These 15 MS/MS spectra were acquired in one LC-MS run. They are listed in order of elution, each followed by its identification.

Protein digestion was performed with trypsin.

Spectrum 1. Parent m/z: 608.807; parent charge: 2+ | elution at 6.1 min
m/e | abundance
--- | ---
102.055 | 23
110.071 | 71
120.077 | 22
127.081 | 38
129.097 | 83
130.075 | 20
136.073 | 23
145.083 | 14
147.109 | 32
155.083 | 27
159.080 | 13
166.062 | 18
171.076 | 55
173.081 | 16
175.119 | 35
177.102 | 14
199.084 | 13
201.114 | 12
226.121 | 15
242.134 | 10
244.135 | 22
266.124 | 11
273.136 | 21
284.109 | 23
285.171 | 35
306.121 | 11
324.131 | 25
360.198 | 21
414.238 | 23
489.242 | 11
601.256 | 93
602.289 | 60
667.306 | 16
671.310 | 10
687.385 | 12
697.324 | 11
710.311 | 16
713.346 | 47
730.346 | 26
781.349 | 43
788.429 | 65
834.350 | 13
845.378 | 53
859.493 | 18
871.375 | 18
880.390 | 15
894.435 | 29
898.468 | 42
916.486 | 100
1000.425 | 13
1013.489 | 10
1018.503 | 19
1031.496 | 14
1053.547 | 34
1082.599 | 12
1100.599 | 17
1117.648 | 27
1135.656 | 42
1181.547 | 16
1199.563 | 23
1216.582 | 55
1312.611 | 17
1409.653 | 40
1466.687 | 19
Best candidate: YHQTVLDNAR
P(correct): 95%
Other possibilities: -
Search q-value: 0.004
Peptide ends: one end was not made by the enzyme
Peaks accounted for:
110.071 imm(H)
136.073 imm(Y)
175.119 y1+
273.136 a2+
360.198 y3+
687.385 y6+
788.429 y7+
898.468 y8-H2O+
916.486 y8+
1053.547 y9+

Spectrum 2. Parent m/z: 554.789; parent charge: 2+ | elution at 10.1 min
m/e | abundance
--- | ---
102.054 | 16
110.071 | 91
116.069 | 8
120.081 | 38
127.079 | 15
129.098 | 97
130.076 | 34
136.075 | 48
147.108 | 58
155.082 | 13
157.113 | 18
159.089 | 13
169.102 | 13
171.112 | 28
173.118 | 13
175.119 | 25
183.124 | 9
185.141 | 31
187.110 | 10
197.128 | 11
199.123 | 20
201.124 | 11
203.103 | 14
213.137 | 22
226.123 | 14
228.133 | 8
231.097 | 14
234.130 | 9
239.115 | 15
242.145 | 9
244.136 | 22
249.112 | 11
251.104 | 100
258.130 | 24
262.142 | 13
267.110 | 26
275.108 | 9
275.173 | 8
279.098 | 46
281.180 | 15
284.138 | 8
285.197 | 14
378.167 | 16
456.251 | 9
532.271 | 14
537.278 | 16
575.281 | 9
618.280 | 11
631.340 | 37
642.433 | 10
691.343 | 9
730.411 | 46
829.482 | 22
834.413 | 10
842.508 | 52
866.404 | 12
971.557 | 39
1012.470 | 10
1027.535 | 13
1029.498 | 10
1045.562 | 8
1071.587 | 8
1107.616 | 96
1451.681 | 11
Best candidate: DYVVVQEQK picked at isotope +1
P(correct): 99%
Other possibilities: -
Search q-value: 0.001
Peaks accounted for:
102.054 imm(E)
136.075 imm(Y)
251.104 a2+
258.130 y4-NH3++
275.173 y2+
279.098 b2+
378.167 b3+
532.271 y4+
631.340 y5+
730.411 y6+
829.482 y7+

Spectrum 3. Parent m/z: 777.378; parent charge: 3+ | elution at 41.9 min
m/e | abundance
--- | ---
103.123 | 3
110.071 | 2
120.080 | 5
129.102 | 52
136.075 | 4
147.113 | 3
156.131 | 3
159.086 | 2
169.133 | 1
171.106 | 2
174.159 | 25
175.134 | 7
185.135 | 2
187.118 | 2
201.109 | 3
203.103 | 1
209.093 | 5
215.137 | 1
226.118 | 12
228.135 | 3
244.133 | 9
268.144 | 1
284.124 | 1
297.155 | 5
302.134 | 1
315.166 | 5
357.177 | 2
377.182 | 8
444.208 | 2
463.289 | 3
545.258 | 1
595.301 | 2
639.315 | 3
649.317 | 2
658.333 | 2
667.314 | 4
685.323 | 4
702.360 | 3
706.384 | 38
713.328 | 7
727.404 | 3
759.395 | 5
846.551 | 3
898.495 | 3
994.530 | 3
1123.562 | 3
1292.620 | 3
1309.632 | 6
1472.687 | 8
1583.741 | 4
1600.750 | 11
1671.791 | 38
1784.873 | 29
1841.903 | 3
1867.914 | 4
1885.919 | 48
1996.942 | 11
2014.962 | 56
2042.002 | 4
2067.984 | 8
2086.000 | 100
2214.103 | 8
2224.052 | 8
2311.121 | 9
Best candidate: DKAETLAQYGEEQFTTWRR picked at isotope +1
P(correct): 99%
Other possibilities: -
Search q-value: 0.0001
Peaks accounted for:
120.080 imm(F)
136.075 imm(Y)
203.103 int. TT
215.137 int. TL
226.118 b2-H2O+
244.133 b2+
284.124 int. AET-H2O
297.155 b3-H2O+
302.134 int. AET
315.166 b3+
377.182 int. QFT
444.208 b4+
545.258 b5+
658.333 b6+
702.360 y5-NH3+
994.530 y7+
1123.562 y8+
1292.620 y10-NH3+
1309.632 y10+
1472.687 y11+
1583.741 y12-NH3+
1600.750 y12+
1671.791 y13+
1784.873 y14+
1867.914 y15-H2O+
1885.919 y15+
1996.942 y16-H2O+
2014.962 y16+
2067.984 y17-H2O+
2086.000 y17+
2214.103 y18+

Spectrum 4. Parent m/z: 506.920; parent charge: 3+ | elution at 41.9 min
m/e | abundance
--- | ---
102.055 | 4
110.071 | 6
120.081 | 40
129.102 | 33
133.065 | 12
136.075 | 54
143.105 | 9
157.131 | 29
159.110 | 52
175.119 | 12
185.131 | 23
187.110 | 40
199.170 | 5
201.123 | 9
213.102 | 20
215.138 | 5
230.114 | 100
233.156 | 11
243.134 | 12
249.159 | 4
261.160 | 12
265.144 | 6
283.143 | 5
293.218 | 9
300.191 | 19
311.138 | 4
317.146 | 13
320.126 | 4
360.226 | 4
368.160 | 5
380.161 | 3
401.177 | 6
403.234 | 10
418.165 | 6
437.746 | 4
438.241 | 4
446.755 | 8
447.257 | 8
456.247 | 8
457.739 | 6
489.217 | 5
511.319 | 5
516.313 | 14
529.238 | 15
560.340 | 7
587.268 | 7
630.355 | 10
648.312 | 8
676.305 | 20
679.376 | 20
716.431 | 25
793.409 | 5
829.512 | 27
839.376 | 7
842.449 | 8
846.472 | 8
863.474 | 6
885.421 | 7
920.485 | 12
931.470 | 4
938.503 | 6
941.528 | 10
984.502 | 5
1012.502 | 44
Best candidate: REDQFYYLLDR picked at isotope +1
P(correct): 99%
Other possibilities: -
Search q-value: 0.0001
Peaks accounted for:
102.055 imm(E)
120.081 imm(F)
136.075 imm(Y)
175.119 y1+
401.177 b3+
403.234 y3+
516.313 y4+
529.238 b4+
648.312 a5+
676.305 b5+
679.376 y5+
839.376 b6+
842.449 y6+

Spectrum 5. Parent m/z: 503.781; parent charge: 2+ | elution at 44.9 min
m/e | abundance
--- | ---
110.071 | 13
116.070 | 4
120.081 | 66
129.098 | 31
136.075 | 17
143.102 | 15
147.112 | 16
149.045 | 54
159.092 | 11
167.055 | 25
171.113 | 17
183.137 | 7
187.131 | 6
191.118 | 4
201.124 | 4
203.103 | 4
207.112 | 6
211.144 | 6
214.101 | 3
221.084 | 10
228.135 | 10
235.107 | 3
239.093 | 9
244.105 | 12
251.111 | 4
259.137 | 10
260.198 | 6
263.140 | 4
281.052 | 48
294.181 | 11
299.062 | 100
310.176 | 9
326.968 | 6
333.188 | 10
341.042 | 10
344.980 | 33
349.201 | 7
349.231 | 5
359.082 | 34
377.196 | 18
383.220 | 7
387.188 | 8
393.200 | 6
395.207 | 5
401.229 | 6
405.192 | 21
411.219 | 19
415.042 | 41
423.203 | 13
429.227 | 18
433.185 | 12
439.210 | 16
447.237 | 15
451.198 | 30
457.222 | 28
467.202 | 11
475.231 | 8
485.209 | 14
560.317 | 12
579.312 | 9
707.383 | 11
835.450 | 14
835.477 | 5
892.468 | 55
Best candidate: IGGAFLNWK picked at isotope +1
P(correct): 99%
Other possibilities: -
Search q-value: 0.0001
Peaks accounted for:
120.081 imm(F)
147.112 y1+
159.092 imm(W)
171.113 b2+
228.135 b3+
333.188 y2+
429.227 y3-H2O+
447.237 y3+
560.317 y4+
707.383 y5+
835.450 y7+
892.468 y8+

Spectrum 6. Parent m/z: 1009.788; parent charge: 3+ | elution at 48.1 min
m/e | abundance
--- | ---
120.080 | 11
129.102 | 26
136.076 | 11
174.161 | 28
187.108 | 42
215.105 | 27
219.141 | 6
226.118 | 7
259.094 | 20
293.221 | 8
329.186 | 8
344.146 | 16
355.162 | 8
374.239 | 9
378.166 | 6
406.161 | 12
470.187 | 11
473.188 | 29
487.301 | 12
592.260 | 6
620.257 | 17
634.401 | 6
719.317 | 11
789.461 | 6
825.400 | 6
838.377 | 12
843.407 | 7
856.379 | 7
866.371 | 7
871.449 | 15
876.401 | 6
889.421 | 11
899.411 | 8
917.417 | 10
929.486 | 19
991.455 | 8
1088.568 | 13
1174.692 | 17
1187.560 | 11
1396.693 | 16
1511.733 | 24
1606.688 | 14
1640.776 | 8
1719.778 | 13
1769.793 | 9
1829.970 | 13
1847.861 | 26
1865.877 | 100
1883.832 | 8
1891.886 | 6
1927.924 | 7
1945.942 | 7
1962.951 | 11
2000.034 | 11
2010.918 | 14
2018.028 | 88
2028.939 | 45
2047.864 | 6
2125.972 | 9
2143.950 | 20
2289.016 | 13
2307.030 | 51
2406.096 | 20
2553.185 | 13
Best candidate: DVEEFVYDYPQEN[Deamidated]GNHTDTHFLNIK picked at isotope +2
P(correct): 90%
Other possibilities: -
Peaks accounted for:
120.080 imm(F)
129.102 y1-H2O+
136.076 imm(Y)
187.108 a2+
215.105 b2+
226.118 int. PQ
259.094 int. EE
344.146 b3+
355.162 int. PQE
374.239 y3+
378.166 int. VYD
406.161 int. EEF
470.187 int. PQEN[Deamidated]
473.188 b4+
592.260 a5+
620.257 b5+
634.401 y5+
719.317 b6+
876.401 y15-NH3++
1088.568 y9+
1396.693 y12+
1511.733 y13+
1640.776 y14+
1847.861 y16-H2O+
1865.877 y16+
2010.918 y17-H2O+
2028.939 y17+
2125.972 y18-H2O+
2143.950 y18+
2289.016 y19-H2O+
2307.030 y19+
2406.096 y20+
2553.185 y21+

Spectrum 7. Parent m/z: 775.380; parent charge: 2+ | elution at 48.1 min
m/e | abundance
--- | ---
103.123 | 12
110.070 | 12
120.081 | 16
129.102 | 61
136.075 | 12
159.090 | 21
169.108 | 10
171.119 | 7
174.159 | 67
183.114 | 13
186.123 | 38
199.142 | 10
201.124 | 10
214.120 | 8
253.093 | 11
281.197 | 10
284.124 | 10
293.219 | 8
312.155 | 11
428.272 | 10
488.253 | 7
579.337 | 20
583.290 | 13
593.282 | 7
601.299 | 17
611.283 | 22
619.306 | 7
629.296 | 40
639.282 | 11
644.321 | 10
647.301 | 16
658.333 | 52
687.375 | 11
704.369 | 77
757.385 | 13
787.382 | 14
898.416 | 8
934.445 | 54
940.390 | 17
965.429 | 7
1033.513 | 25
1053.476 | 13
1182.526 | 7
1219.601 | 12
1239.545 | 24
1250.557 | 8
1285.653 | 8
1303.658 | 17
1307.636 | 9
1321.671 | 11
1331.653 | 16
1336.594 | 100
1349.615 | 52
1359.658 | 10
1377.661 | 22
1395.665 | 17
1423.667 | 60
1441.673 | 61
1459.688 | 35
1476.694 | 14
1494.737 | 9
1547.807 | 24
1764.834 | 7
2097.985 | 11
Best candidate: VTEWVFEPSPAMR picked at isotope +1
P(correct): 99%
Other possibilities: -
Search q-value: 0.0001
Peaks accounted for:
120.081 imm(F)
159.090 imm(W)
183.114 b2-H2O+
201.124 b2+
312.155 b3-H2O+
601.299 y10-H2O++
658.333 y6+
787.382 y7+
934.445 y8+
1033.513 y9+
1219.601 y10+

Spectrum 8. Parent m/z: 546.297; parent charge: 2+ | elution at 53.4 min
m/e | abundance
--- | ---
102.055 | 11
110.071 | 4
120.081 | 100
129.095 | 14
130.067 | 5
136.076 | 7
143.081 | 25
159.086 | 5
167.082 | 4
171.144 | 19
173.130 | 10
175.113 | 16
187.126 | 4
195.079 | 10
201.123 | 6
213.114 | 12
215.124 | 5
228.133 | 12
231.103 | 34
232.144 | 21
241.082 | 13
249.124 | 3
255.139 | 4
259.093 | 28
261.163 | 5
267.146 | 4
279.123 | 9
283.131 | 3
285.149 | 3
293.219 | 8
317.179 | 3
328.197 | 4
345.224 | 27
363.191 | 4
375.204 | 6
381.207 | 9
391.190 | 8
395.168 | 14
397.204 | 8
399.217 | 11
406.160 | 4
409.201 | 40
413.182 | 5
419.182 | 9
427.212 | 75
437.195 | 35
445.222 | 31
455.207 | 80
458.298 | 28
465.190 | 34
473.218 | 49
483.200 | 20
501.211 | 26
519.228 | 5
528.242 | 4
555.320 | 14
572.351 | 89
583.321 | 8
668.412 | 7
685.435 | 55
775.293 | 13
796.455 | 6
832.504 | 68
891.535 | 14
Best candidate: EEFLNLLGR picked at isotope +1
P(correct): 99%
Other possibilities: -
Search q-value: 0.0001
Peaks accounted for:
102.055 a1+
120.081 imm(F)
241.082 b2-H2O+
259.093 b2+
328.197 y3-NH3+
345.224 y3+
375.204 int. FLN
406.160 b3+
555.320 y5-NH3+
572.351 y5+
668.412 y6-NH3+
685.435 y6+
832.504 y7+

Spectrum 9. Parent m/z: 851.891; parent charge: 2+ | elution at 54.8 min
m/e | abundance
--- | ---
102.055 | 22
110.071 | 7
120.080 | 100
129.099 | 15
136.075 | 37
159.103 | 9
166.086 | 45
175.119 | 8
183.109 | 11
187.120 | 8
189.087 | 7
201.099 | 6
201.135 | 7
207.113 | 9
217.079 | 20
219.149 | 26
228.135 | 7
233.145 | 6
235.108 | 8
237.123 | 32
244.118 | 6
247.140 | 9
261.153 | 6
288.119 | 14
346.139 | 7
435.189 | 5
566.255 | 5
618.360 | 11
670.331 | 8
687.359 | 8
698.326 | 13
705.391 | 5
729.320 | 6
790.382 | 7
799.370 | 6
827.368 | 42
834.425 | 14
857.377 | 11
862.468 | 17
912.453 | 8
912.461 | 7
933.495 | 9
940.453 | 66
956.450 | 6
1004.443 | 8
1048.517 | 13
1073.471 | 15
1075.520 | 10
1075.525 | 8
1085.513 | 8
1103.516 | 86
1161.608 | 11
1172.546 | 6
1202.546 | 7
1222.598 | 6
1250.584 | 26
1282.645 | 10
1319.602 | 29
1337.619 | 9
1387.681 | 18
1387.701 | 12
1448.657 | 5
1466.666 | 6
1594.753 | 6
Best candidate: FVQDAHELYFSEAF
P(correct): 99%
Other possibilities: -
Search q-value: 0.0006
Peptide ends: one end was not made by the enzyme
Peaks accounted for:
102.055 imm(E)
110.071 imm(H)
120.080 imm(F)
136.075 imm(Y)
166.086 y1+
207.113 int. FS-CO
219.149 a2+
228.135 int. VQ
235.108 int. FS
237.123 y2+
288.119 int. SEA
435.189 y4-H2O+
670.331 a6+
698.326 b6+
799.370 a7+
827.368 b7+
912.461 a8+
940.453 b8+
1075.520 a9+
1085.513 b9-H2O+
1103.516 b9+
1250.584 b10+
1319.602 b11-H2O+
1337.619 b11+
1448.657 b12-H2O+
1466.666 b12+

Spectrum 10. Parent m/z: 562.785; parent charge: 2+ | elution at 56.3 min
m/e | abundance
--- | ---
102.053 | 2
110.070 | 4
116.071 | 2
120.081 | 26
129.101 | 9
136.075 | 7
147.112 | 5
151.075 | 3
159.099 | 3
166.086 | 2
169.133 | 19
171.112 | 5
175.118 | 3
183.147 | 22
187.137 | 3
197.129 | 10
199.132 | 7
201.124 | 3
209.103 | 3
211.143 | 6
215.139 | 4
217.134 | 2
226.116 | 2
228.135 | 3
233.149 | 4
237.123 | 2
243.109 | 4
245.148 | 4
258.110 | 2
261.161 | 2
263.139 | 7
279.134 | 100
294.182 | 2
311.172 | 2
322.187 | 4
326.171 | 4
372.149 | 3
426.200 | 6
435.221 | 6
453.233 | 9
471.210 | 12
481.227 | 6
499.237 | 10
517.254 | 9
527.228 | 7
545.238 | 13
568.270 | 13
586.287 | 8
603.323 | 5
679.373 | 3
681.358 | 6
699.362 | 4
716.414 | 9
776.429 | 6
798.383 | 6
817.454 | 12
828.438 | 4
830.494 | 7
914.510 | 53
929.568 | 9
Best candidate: IGGQETLFPY
P(correct): 99%
Other possibilities: -
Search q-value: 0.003
Peptide ends: one end was not made by the enzyme
Peaks accounted for:
120.081 imm(F)
136.075 imm(Y)
171.112 b2+
228.135 b3+
243.109 int. GGQ
279.134 y2+
372.149 int. GGQE
426.200 y3+
568.270 b6-H2O+
586.287 b6+
681.358 b7-H2O+
699.362 b7+
828.438 b8-H2O+

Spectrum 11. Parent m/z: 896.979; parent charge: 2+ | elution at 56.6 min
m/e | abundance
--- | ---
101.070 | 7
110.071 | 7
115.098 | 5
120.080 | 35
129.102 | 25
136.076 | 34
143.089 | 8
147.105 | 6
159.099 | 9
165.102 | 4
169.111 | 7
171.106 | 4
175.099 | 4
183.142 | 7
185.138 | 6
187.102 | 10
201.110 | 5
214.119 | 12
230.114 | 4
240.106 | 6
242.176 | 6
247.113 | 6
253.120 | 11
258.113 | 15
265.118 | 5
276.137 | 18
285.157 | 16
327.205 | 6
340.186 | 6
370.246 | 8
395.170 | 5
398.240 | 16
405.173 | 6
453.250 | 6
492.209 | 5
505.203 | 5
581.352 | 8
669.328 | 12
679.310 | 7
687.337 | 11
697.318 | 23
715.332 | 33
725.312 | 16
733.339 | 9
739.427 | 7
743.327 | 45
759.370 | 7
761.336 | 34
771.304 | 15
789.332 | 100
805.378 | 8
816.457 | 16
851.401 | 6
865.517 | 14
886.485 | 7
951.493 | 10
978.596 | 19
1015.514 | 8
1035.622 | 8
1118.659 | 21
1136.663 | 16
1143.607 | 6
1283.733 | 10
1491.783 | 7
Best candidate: AAAALKPELLGTFQEYA
P(correct): 99%
Other possibilities: -
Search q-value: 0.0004
Peptide ends: one end was not made by the enzyme
Peaks accounted for:
101.070 imm(Q)
120.080 imm(F)
136.076 imm(Y)
214.119 b3+
253.120 y2+
285.157 b4+
327.205 int. AAAL
340.186 int. PEL
370.246 a5+
398.240 b5+
492.209 y4-H2O+
865.517 b9+
978.596 b10+
1035.622 b11+
1118.659 b12-H2O+
1136.663 b12+
1283.733 b13+
1491.783 y13-NH3+

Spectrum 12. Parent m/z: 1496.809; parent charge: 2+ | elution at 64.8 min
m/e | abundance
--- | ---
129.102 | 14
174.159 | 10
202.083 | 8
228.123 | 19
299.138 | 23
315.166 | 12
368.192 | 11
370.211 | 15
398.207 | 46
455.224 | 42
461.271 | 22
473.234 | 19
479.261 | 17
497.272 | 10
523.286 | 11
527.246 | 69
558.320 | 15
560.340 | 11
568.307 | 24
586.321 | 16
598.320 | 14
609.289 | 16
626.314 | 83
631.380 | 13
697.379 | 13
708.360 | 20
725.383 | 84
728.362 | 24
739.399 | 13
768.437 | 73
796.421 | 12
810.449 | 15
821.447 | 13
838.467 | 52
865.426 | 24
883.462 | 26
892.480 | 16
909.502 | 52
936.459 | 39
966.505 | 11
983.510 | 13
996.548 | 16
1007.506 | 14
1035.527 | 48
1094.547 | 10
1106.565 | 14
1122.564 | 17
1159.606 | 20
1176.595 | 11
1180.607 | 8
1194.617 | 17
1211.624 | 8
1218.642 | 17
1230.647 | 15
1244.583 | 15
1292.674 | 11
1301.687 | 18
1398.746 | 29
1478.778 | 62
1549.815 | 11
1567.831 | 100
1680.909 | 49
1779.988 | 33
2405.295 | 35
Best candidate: LNSASIPSNVEVVIAPPAAYLDHAVSLNK picked at isotope +3
P(correct): 99%
Other possibilities: -
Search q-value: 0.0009
Peaks accounted for:
129.102 y1-H2O+
315.166 b3+
368.192 b4-H2O+
455.224 b5-H2O+
461.271 y4+
473.234 b5+
527.246 int. PSNVE
558.320 a6+
560.340 y5+
568.307 b6-H2O+
586.321 b6+
626.314 int. PSNVEV
631.380 y6+
739.399 y14-H2O++
768.437 y7+
883.462 y8+
983.510 b10+
996.548 y9+
1094.547 b11-H2O+
1159.606 y10+
1211.624 b12+
1230.647 y11+
1292.674 b13-H2O+
1301.687 y12+
1398.746 y13+
1478.778 y14-NH3+
1549.815 y15-NH3+

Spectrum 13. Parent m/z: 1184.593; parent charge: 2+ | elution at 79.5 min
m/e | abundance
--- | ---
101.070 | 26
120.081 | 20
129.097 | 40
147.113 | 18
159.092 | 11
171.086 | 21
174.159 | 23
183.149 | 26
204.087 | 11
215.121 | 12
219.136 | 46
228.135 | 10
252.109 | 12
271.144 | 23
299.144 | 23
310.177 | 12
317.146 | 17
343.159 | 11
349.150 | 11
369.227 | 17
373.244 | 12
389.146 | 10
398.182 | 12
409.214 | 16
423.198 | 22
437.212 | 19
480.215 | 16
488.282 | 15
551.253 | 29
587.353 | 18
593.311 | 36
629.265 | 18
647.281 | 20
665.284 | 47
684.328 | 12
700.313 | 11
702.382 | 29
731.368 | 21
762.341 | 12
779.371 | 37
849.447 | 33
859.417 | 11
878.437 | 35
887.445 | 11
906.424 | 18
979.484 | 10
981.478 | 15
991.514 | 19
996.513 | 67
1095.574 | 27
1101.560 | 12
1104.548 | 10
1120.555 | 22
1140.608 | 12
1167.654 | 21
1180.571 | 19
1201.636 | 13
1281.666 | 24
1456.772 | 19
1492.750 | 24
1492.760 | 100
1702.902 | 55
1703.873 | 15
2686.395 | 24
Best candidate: STQYNAPLPNWVFFDVNNLK picked at isotope +1
P(correct): 99%
Other possibilities: -
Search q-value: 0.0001
Peaks accounted for:
101.070 imm(Q)
120.081 imm(F)
147.113 y1+
159.092 imm(W)
317.146 b3+
349.150 int. YNA
398.182 int. PNW
480.215 b4+
488.282 y4+
587.353 y5+
647.281 b6-H2O+
665.284 b6+
702.382 y6+
762.341 b7+
849.447 y7+
979.484 y8-NH3+
996.513 y8+
1095.574 y9+
1281.666 y10+
1492.760 y12+
1702.902 y14+

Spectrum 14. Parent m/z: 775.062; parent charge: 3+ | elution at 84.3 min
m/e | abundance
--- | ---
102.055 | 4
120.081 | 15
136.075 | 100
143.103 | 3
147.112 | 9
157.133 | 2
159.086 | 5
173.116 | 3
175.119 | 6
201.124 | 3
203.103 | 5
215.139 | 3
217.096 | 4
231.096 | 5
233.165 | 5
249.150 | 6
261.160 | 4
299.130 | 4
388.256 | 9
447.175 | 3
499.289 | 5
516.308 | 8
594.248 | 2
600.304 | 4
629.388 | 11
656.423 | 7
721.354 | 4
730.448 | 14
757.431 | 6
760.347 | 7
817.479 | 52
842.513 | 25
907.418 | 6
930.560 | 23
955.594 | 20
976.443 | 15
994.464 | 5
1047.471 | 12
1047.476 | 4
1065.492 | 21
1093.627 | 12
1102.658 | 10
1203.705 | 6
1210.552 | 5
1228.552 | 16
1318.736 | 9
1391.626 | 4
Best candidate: FPDFLTGESAYYLSTLQGAIK picked at isotope +2
P(correct): 99%
Other possibilities: -
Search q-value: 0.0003
Peaks accounted for:
102.055 imm(E)
120.081 imm(F)
136.075 imm(Y)
147.112 y1+
201.124 int. LS
215.139 int. LT
233.165 int. FL-CO
261.160 int. FL
388.256 y4+
499.289 y5-NH3+
516.308 y5+
629.388 y6+
721.354 b6+
730.448 y7+
817.479 y8+
907.418 b8+
930.560 y9+
976.443 b9-H2O+
994.464 b9+
1047.476 b10-H2O+
1065.492 b10+
1093.627 y10+
1210.552 b11-H2O+
1228.552 b11+
1391.626 b12+

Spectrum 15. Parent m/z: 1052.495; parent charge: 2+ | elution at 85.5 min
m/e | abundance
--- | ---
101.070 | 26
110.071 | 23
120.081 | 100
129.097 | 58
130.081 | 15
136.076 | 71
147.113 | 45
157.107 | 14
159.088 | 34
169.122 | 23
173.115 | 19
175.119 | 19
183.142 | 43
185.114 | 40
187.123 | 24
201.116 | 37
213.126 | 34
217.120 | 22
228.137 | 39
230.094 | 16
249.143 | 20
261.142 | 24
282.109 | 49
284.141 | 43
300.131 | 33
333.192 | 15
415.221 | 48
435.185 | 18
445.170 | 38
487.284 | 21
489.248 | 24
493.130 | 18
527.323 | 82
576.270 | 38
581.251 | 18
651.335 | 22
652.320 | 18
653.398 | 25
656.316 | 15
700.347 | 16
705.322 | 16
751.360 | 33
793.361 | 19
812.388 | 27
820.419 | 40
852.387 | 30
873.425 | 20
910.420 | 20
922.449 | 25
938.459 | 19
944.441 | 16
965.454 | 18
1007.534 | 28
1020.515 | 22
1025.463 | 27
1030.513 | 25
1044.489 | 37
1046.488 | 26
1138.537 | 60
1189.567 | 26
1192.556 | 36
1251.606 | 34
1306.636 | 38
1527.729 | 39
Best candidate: DPSYLFEILDEEEASFAK picked at isotope +1
P(correct): 85%
Other possibilities: -
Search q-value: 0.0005
Peaks accounted for:
120.081 imm(F)
136.076 imm(Y)
147.113 y1+
282.109 b3-H2O+
445.170 b4-H2O+
576.270 b5+
652.320 y6+
705.322 b6-H2O+
812.388 y14-NH3++
852.387 b7+
910.420 y8+
965.454 b8+
1138.537 y10+
1251.606 y11+
1527.729 y13+